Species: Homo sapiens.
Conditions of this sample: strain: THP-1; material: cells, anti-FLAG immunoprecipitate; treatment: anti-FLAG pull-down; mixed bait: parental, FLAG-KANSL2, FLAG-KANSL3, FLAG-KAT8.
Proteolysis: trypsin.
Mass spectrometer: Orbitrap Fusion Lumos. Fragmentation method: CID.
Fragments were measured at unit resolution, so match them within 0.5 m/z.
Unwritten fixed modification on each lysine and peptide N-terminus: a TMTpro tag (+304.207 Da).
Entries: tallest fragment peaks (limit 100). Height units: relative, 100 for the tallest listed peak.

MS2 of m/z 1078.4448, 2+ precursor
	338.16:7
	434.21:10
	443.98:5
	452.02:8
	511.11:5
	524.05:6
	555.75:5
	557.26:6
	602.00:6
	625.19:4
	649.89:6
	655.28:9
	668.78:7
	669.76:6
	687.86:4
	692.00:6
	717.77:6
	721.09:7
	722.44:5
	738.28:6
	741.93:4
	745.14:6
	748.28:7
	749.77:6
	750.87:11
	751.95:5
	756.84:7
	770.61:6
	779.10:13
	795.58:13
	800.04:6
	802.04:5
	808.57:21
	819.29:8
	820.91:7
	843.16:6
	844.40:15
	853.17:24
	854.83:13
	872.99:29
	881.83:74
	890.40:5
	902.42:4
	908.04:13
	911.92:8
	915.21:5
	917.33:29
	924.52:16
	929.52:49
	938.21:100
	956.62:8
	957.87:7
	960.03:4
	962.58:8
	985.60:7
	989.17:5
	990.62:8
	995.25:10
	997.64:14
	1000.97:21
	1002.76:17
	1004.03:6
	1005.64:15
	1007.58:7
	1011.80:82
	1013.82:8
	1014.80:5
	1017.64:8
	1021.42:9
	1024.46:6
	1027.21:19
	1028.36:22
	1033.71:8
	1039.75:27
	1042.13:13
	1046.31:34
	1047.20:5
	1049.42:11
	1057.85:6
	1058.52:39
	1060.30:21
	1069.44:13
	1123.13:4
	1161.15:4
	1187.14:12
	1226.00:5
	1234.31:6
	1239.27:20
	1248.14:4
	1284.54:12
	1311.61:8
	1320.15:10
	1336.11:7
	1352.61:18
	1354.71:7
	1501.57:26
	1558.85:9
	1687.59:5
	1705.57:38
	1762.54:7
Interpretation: EESEESDEDM(+15.99)GFGLFD
Confidence: 0.99
Precursor mass error: +0.1 ppm
Bond coverage: 7 of 15
Neutral mass: 2154.875 Da
Order not shown by the fragments: E2-S6, D9-M10, G11-F12, L14-D16
Peak assignments:
b1: 434.21
y6: 655.28
b5-H2O: 890.40
y8: 917.33
b6: 995.25
y9-H2O: 1028.36
y9: 1046.31
y9 isotope: 1047.20
precursor-H2O^2: 1069.44
b10: 1501.57
b12-H2O: 1687.59
b12: 1705.57
b13: 1762.54